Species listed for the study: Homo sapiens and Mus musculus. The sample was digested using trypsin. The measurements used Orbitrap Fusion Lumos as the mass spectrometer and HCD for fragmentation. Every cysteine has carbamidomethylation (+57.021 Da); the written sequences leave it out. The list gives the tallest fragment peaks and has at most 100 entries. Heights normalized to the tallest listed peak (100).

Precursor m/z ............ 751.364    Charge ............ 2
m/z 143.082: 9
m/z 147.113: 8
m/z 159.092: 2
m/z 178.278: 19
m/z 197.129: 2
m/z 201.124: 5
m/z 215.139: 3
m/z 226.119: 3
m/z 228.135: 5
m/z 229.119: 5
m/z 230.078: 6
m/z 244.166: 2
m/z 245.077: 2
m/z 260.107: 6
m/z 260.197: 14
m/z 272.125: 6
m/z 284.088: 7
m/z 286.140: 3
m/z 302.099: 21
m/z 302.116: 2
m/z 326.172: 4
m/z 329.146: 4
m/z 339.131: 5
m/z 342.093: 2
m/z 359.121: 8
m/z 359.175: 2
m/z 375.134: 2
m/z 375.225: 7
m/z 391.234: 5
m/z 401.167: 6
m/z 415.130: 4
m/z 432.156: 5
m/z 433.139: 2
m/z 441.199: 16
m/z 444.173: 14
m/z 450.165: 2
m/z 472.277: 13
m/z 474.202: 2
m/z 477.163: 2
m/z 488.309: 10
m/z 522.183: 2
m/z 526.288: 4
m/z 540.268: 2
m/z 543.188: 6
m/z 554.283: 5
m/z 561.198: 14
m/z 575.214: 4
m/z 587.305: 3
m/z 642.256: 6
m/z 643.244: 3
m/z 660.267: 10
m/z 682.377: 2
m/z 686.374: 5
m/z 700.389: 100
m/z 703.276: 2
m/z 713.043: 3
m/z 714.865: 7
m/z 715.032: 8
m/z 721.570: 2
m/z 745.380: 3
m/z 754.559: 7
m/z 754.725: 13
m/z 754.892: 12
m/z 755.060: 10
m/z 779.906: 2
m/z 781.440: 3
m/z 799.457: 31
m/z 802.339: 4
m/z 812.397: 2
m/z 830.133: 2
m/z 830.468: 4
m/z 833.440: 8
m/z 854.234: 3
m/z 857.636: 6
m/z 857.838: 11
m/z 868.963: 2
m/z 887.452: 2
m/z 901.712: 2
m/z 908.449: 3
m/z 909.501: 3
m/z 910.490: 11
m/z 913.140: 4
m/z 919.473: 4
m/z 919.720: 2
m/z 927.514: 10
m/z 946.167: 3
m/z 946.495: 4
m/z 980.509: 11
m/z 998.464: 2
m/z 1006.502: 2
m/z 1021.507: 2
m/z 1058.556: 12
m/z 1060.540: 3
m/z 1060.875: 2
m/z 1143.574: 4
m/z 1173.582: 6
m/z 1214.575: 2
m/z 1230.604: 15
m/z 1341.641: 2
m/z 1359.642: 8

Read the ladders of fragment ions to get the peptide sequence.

The precursor, m/z 751.364 with charge state 2+, has neutral mass 1500.713 Da.

y ions, from the C-terminus, starting at water plus a proton (19.018):
y1 147.113: +128.095 = K
y2 260.197: +113.084 = L/I
y3 375.225: +115.028 = D
y4 488.309: +113.084 = L/I
y6 700.389: +212.080 = a gap that could be D + P
y7 799.457: +99.068 = V
y8 927.514: +128.057 = Q
y9 1058.556: +131.042 = M
y10 1173.582: +115.026 = D
y11 1230.604: +57.022 = G
y12 1359.642: +129.038 = E
End of the y ladder to MH+: 142.08 = maybe A + A

b series read N-terminus first; origin at a proton (1.007):
b 143.082: +142.075 = maybe A + A
b 272.125: +129.043 = E
b 329.146: +57.021 = G
b 444.173: +115.027 = D
b 575.214: +131.041 = M
b 703.276: +128.062 = Q
b 802.339: +99.063 = V

Result: {142.075}EGDMQV{212.080}LDLK, incomplete where a mass is shown. Leu and Ile weigh the same, so both are written L.

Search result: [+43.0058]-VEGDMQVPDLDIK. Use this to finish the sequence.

142.075 Da is [+43.0058]-V, whose residues add up to 142.074.
212.080 Da is PD, whose residues add up to 212.080.
The whole peptide comes to 1500.713 Da, against 1500.713 measured.

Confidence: highly likely, 90%
Annotation:
147.113	y1 +K
260.197	y2 +I
375.225	y3 +D
488.309	y4 +L
700.389	y6 +PD
799.457	y7 +V
927.514	y8 +Q
1058.556	y9 +M
1173.582	y10 +D
1230.604	y11 +G
1359.642	y12 +E
143.082	b1 +[+43.0058]-V
272.125	b2 +E
329.146	b3 +G
444.173	b4 +D
575.214	b5 +M
703.276	b6 +Q
802.339	b7 +V
682.377	y6-H2O
781.440	y7-H2O
909.501	y8-H2O
910.490	y8-NH3
1341.641	y12-H2O
197.129	int. VP
201.124	int. DL-CO
228.135	int. QV
229.119	int. DL
260.107	int. MQ
284.088	int. EGD-H2O
302.099	int. EGD
326.172	int. PDL
359.175	int. MQV
375.134	int. DMQ
432.156	int. GDMQ
433.139	int. EGDM
441.199	int. PDLD
474.202	int. DMQV
554.283	int. PDLDI